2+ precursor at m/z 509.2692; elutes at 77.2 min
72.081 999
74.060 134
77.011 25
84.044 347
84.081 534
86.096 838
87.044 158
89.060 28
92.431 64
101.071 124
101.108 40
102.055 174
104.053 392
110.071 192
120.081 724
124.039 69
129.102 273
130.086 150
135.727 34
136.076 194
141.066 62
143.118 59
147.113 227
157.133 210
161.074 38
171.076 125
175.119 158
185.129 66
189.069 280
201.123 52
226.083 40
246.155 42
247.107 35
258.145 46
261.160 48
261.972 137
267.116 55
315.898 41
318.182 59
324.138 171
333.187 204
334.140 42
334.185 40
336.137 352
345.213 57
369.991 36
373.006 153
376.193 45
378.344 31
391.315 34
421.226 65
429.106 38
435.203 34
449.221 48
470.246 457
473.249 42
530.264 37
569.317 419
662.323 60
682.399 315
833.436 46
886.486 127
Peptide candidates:
1) MGFLVHSAR: almost certain
Modifications: none
Chemical formula: C45H72N14O11S
Mass error: +1.3 ppm
Backbone bonds with an ion: 8 of 8
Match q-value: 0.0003
Protein: Chemotaxis protein CheV3 (cheV3, O25154)
Protein positions: 104-112
Species: Helicobacter pylori
Neutral mass: 1016.524 Da
Order not shown by the fragments: none
Annotated peaks:
175.119 y1
246.155 y2
333.187 y3
470.246 y4
569.317 y5
682.399 y6
886.486 y8
189.069 b2
336.137 b3
449.221 b4
161.074 a2
421.226 a4
261.160 FL internal
318.182 GFL internal
72.081 V immonium
86.096 L/I immonium
104.053 M immonium
110.071 H immonium
120.081 F immonium

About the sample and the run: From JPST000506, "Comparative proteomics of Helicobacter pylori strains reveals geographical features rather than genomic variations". Sample details: organism: Helicobacter pylori. enzyme=trypsin.